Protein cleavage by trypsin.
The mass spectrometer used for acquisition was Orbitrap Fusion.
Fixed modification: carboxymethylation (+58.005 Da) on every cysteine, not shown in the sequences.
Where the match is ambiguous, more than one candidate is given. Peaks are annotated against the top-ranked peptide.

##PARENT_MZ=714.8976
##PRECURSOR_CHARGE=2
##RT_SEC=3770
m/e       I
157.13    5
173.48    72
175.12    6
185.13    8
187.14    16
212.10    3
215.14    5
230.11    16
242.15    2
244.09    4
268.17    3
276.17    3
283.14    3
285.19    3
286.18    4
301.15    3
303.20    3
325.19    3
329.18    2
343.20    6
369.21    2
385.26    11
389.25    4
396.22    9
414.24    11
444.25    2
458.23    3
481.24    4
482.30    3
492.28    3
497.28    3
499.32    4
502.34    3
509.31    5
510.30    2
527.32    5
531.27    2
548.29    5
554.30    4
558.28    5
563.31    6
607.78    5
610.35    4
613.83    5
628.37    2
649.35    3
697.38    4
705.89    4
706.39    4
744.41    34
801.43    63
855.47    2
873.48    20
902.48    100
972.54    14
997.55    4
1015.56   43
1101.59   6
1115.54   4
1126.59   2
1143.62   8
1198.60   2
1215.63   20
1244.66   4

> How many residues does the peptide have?
13 residues long.

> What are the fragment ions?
{"175.12": "y1 +R", "385.26": "y3 +PI", "548.29": "y4 +M[Dioxidation]", "744.41": "y6 +PV", "801.43": "y7 +G", "902.48": "y8 +T", "1015.56": "y9 +L", "1143.62": "y10 +Q", "1244.66": "y11 +T", "185.13": "b2 +LA", "286.18": "b3 +T", "414.24": "b4 +Q", "527.32": "b5 +L", "628.37": "b6 +T", "997.55": "y9-H2O", "1126.59": "y10-NH3", "563.31": "y10-H2O²⁺", "613.83": "y11-H2O²⁺", "649.35": "y12-H2O²⁺", "268.17": "b3-H2O", "396.22": "b4-H2O", "509.31": "b5-H2O", "510.30": "b5-NH3", "610.35": "b6-H2O", "157.13": "a2", "499.32": "a5", "705.89": "precursor-H2O²⁺", "706.39": "precursor-NH3²⁺", "187.14": "int. LT-CO", "212.10": "int. TQ-H2O", "215.14": "int. LT", "230.11": "int. TQ", "242.15": "int. QL", "283.14": "int. ATQ-H2O", "301.15": "int. ATQ", "325.19": "int. TQL-H2O", "343.20": "int. TQL", "369.21": "int. LTGP", "444.25": "int. TQLT"}

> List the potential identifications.
LATQLTGPVM[Dioxidation]PIR - 0.90

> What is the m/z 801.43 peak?
m/z 801.43 is due to y7, that is, the last 7 residues (GPVMPIR), charge 1+.

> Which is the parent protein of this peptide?
60S ribosomal protein L13 (A0A8D0RLQ4), residues 395 to 407 (not unique: other genes encoding it, 2).